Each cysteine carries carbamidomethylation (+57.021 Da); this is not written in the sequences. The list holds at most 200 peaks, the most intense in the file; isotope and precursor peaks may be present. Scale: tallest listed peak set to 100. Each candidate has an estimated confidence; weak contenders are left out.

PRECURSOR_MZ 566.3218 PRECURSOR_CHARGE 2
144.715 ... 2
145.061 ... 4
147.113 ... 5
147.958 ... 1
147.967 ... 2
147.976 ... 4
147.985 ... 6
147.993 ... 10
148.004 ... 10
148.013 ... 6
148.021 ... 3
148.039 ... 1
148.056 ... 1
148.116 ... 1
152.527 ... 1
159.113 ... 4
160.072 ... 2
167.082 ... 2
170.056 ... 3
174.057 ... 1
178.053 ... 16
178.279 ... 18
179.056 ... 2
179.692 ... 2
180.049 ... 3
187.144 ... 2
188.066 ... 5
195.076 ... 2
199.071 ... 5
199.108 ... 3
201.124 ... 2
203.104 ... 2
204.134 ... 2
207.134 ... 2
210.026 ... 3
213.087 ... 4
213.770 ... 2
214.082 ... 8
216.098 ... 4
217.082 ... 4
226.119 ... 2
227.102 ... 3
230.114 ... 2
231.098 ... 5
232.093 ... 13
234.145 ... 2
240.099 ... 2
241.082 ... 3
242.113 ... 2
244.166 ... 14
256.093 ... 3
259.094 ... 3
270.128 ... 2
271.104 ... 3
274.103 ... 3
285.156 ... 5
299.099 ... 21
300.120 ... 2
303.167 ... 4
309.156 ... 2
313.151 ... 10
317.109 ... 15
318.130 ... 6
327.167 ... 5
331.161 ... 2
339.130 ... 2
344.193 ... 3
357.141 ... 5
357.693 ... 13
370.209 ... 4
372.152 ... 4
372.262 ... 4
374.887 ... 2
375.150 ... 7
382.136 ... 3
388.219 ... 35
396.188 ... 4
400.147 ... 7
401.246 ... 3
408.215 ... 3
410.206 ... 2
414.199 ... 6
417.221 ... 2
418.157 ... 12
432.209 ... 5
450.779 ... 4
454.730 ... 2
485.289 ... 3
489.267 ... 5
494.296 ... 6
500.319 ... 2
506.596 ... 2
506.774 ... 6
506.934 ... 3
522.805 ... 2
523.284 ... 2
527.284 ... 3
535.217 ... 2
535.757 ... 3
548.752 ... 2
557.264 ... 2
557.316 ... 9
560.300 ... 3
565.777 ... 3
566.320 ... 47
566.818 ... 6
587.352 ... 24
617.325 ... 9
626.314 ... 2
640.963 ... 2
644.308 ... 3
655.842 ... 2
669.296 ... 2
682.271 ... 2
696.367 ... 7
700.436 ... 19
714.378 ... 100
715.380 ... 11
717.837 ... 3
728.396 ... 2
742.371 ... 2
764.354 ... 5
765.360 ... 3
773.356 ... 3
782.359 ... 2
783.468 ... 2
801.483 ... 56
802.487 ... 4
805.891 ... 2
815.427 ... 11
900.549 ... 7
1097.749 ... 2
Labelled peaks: 801.483: y7, 566.320: precursor 2+, 587.352: y5, 700.436: y6, 244.166: y2, 232.093: b3, 313.151: b4-H2O, 557.316: precursor-H2O 2+, 214.082: b3-H2O, 900.549: y8, 494.296: y9 2+, 414.199: b5-H2O, 566.818: precursor 2+ isotope, 432.209: b5, 147.113: y1, 303.167: a4, 145.061: b2, 372.262: y3, 450.779: y8 2+, 802.487: y7 isotope, 401.246: y7 2+, 344.193: internal SQK, 485.289: y9-H2O 2+, 527.284: b6-H2O, 331.161: b4, 783.468: y7-H2O, 500.319: y4, 742.371: b8-H2O, 522.805: y10 2+
Putative peptide: SGSVTLSQKPK, probability 0.99
Chemical formula: C48H86N14O17 | Precursor mass error: -0.4 ppm | Matched intensity: 34% | Bonds covered: 10 of 10 | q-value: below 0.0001 | Order not shown by the fragments: none

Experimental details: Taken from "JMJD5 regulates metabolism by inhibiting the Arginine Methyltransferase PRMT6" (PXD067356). The study's record names Homo sapiens and Mus musculus. Sample details: genotype: JMJD5 catalytically dead mutant. Protease: trypsin. Fragmentation was carried out by HCD, with Orbitrap Fusion Lumos as the instrument.